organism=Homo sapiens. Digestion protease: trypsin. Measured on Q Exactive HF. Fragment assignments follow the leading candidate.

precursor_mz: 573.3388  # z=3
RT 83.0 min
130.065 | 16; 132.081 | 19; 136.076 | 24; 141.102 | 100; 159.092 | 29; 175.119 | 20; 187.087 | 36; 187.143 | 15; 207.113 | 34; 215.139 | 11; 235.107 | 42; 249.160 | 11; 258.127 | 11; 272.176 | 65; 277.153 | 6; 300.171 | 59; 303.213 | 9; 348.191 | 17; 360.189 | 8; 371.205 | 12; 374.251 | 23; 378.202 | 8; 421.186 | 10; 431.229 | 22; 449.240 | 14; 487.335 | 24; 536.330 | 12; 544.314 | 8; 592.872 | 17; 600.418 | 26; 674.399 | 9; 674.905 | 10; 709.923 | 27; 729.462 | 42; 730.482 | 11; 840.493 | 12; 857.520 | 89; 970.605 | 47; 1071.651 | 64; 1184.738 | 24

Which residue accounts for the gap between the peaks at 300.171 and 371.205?
The two peaks differ by 71.034; this matches alanine (A), residue mass 71.037.

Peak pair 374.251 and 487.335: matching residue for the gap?
The match is leucine or isoleucine (L/I): gap 113.084, residue mass 113.084.

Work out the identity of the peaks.
y1 (175.119); y2 (303.213); y3 (374.251); y4 (487.335); y5 (600.418); y6 (729.462); y7 (857.520); y8 (970.605); y9 (1071.651); y9++ (536.330); y10 (1184.738); y10++ (592.872); y11++ (674.399); y12++ (709.923); b2 (300.171); b3 (371.205); y7-NH3 (840.493); a2 (272.176); int. LT-CO (187.143); int. AY-CO (207.113); int. LT (215.139); int. AY (235.107); int. YL-CO (249.160); int. YL (277.153); int. AYL (348.191); int. YLT-H2O (360.189); int. YLT (378.202); int. WAY (421.186); int. AYLT (449.240); Imm-Y (136.076); Imm-W (159.092); y11++ M+1 (674.905)

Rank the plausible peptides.
LWAYLTIQELLAKR
Conf.: 99%

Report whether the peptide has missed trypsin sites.
1 skipped, after K13.